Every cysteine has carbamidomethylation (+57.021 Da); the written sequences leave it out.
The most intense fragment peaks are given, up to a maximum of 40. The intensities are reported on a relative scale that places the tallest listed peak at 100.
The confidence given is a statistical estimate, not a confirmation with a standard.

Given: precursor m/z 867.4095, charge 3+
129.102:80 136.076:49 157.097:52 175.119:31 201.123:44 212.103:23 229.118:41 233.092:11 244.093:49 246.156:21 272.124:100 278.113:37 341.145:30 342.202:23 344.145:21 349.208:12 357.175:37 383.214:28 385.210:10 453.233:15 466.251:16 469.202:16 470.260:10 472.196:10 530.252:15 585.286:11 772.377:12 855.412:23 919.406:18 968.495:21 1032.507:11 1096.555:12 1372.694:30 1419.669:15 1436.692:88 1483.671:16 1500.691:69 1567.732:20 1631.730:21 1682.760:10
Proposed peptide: GVDLDQLLDMPNEQLM[+15.9949]ELM[+15.9949]HAR
Estimated confidence: 99%
Mods: oxidation on M16 and oxidation on M19
Elemental formula: C108H178N30O38S3
Theoretical neutral mass: 2599.2080 Da
Share of listed intensity explained: 83%
Bonds covered: 11 of 21
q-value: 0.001
Protein: 40S ribosomal protein S15 (LOC118274406, Q962R4)
Species: Spodoptera frugiperda
Precursor neutral mass: 2599.207 Da
Annotated peaks: [(129.102, "a2"), (157.097, "b2"), (175.119, "y1"), (201.123, "internal DL-CO"), (212.103, "internal PN"), (229.118, "internal DL"), (244.093, "internal DQ"), (246.156, "y2"), (272.124, "b3"), (341.145, "internal PNE"), (342.202, "internal LLD"), (344.145, "internal DLD"), (357.175, "internal LDQ"), (383.214, "y3"), (385.210, "b4"), (466.251, "y4-CH4SO"), (469.202, "internal PNEQ"), (470.260, "internal LDQL"), (530.252, "y4"), (772.377, "y6"), (855.412, "y7-CH4SO"), (919.406, "y7"), (968.495, "y8-CH4SO"), (1096.555, "y9-CH4SO"), (1436.692, "y12-CH4SO"), (1483.671, "y12-NH3"), (1500.691, "y12"), (1567.732, "y13-CH4SO"), (1631.730, "y13"), (1682.760, "y14-CH4SO")]

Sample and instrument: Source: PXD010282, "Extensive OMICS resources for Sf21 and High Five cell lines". Organisms in this study: Spodoptera frugiperda and Trichoplusia ni. Proteins were cut into peptides with trypsin. The peak lists were processed by MaxQuant, which moves fragments of known charge to their 1+ m/z.